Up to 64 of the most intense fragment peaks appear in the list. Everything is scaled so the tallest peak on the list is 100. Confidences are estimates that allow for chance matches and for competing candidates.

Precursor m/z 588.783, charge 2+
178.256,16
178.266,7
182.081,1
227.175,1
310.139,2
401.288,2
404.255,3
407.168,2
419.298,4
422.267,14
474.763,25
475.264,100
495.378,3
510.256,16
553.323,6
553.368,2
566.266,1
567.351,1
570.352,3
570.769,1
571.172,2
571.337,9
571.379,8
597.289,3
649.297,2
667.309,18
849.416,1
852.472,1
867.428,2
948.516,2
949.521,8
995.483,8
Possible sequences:
1. FVFDASSIQY (confidence 90%)
Mods: none | Chemical formula: C56H77N11O17 | Calculated monoisotopic mass: 1175.5499 Da | Bonds covered: 4 of 9 | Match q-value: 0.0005 | Source protein: Interferon-induced protein 44 (IFI44, Q8TCB0) | Position in protein: 309-318 | Order taken from the database: F1-A5, S7-I8
Peak labels: [(667.31, "b(6)"), (510.26, "y(4)"), (995.48, "b(9)"), (597.29, "y(5)"), (310.14, "y(2)"), (867.43, "b(8)"), (649.30, "b(6)-H2O"), (849.42, "b(8)-H2O"), (182.08, "y(1)")]

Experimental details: The sample material stems from Homo sapiens. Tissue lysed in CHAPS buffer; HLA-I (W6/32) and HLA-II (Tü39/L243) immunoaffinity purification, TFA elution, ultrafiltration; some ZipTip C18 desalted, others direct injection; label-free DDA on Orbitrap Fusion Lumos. The sample: material: brain tumor tissue; clinical group: medulloblastoma; extract: HLA class I immunoprecipitation (W6/32). The analysis was done without digesting the sample with a protease. Fragmentation was carried out by CID, with Orbitrap Fusion Lumos as the instrument.